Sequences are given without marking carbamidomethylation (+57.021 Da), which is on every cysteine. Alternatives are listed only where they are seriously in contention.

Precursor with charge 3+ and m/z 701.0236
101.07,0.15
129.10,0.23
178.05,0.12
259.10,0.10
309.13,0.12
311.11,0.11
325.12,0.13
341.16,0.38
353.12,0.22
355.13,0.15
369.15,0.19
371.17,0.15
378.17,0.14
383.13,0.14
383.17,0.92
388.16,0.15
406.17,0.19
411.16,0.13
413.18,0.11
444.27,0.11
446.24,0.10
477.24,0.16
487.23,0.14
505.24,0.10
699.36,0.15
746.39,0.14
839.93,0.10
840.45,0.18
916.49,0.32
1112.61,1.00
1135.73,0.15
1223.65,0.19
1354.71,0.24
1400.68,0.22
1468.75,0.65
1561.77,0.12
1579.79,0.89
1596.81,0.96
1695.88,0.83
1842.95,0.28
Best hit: GGGSFVQNNQPVGLRGGGGKQS - very likely
PTMs: none
Molecular formula: C87H141N31O30
Precursor mass error: +1.4 ppm
Explained intensity: 62%
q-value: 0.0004
Organism: Mus musculus
Neutral mass: 2100.049 Da
Fragment assignments: 1112.61 y12 | 1596.81 y16 | 1579.79 y16-NH3 | 1695.88 y17 | 1468.75 y15 | 916.49 y10 | 1842.95 y18 | 1354.71 y14 | 1223.65 y13-NH3 | 406.17 b5 | 477.24 a6 | 101.07 immonium Q | 388.16 b5-H2O | 378.17 a5 | 487.23 b6-H2O | 746.39 y8 | 505.24 b6 | 259.10 b4 | 839.93 y17-NH3^2+

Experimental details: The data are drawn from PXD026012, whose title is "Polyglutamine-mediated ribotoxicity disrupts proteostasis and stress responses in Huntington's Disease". Organisms in this study: Homo sapiens and Mus musculus. Polysome or detergent-resistant aggregate proteins precipitated with methanol-chloroform, reduced, alkylated and trypsin digested in urea. Peptides were separated by nanoLC on a C18 EASY-Spray column and analysed by data-dependent MS/MS on a Q Exactive Plus or Orbitrap Elite. Experimental condition: method: HCD, Orbitrap MS/MS peak list (MaxQuant). Proteins were digested with trypsin. Charge deconvolution was applied to those fragments whose charge was readable.